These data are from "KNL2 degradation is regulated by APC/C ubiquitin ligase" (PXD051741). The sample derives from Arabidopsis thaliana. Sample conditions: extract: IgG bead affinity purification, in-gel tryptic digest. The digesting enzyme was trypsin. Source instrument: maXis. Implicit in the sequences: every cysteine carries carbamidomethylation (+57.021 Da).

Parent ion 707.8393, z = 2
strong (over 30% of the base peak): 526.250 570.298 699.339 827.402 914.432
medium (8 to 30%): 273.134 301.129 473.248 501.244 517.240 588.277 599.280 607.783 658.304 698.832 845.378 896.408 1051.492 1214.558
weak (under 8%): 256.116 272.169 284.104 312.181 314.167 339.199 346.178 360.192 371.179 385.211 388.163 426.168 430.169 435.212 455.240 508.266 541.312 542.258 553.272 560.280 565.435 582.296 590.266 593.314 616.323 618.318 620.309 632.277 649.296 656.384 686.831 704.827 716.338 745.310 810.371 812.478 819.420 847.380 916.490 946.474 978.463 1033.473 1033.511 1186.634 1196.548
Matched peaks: 272.169 -> y2, 273.134 -> int YH-CO, 301.129 -> int YH, 346.178 -> b3-H2O, 388.163 -> int YHS, 455.240 -> y4-H2O, 473.248 -> y4, 501.244 -> b4, 517.240 -> y9-H2O^2+, 526.250 -> y9^2+, 553.272 -> y5-NH3, 560.280 -> a5, 570.298 -> y5, 588.277 -> b5, 607.783 -> y10^2+, 649.296 -> y11-H2O^2+, 658.304 -> y11^2+, 698.832 -> p-H2O^2+, 699.339 -> y6, 716.338 -> b6, 810.371 -> y7-NH3, 827.402 -> y7, 845.378 -> b7, 914.432 -> y8, 1033.473 -> y9-H2O, 1051.492 -> y9, 1196.548 -> y10-H2O, 1214.558 -> y10
Suggested sequence: VTYHSQEPSNPR (prob. 99%)
Mods: none; Chemical formula: C60H91N19O21; Error: +0.3 ppm; Share of listed intensity explained: 75%; Bond coverage: 9 of 11; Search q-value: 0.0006; Peptide ends: one end was not made by the enzyme; Stretches of unproven order: S9-N10, P11-R12